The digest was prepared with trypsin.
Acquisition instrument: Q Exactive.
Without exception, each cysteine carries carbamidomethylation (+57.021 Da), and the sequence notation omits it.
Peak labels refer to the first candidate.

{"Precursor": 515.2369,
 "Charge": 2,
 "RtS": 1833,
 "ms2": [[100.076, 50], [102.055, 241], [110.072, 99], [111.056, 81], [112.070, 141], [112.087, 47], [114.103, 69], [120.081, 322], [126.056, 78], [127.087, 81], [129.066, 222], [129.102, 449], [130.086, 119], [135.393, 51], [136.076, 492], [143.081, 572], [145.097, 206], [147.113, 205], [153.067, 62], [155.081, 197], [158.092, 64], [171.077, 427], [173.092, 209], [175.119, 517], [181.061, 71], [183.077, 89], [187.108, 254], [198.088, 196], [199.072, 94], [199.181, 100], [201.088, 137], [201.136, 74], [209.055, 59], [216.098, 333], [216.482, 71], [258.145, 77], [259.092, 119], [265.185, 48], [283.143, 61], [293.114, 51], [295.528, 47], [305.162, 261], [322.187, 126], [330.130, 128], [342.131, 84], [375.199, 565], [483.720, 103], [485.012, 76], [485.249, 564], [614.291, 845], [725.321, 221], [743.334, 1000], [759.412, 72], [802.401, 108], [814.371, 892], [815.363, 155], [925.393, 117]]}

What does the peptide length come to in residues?
Number of residues: 8.

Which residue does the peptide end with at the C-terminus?
Arginine [R].

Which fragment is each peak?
{"102.055": "immonium E", "112.087": "immonium R-NH3", "120.081": "immonium F", "136.076": "immonium Y", "145.097": "int(TA-CO)", "155.081": "int(TA-H2O)", "158.092": "y1-NH3", "173.092": "int(TA)", "175.119": "y1", "183.077": "int(AE-H2O)", "198.088": "b2-H2O", "199.072": "b2-NH3", "201.088": "int(AE)", "216.098": "b2", "259.092": "int(EE)", "293.114": "int(EY)", "305.162": "y2-NH3", "322.187": "y2", "330.130": "int(AEE)", "485.249": "y3", "614.291": "y4", "725.321": "y5-H2O", "743.334": "y5", "814.371": "y6"}

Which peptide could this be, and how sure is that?
NTAEEYFR - high

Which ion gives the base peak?
m/z 743.334 is identified as y5, representing the last 5 residues (EEYFR), charge 1+.

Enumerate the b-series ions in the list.
b2.

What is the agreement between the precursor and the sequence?
Calculated m/z: 515.2354; error: +2.8 ppm.